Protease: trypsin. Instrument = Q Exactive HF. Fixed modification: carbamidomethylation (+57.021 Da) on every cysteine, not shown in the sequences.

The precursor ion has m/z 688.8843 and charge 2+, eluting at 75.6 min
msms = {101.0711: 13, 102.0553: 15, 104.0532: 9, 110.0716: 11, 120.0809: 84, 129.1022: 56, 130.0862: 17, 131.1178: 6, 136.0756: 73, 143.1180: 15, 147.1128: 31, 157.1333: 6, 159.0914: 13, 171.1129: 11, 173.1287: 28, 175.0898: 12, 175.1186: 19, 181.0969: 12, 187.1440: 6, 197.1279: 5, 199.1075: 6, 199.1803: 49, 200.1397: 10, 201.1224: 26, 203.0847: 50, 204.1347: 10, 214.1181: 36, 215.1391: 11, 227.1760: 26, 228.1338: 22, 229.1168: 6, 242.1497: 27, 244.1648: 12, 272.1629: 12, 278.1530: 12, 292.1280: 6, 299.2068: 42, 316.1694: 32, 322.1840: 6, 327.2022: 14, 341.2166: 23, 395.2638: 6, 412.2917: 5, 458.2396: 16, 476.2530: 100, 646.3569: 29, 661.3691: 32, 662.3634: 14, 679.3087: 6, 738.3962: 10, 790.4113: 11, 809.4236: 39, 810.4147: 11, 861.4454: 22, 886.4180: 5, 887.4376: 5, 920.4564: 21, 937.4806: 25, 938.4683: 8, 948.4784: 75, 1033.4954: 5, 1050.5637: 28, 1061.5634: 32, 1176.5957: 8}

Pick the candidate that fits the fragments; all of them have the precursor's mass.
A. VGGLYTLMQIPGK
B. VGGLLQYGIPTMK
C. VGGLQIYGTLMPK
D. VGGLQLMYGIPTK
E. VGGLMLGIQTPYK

The answer is B, VGGLLQYGIPTMK.

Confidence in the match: 99%
Peak assignments:
- 476.2530: y4
- 136.0756: imm(Y)
- 129.1022: a2
- 299.2068: a4
- 809.4236: y7
- 214.1181: b3
- 147.1128: y1
- 646.3569: y6
- 1050.5637: y9
- 937.4806: y8
- 341.2166: int. GGLL
- 228.1338: int. GGL
- 920.4564: y8-NH3
- 130.0862: y1-NH3
- 458.2396: y4-H2O
- 327.2022: b4
- 101.0711: imm(Q)
- 278.1530: y2
- 104.0532: imm(M)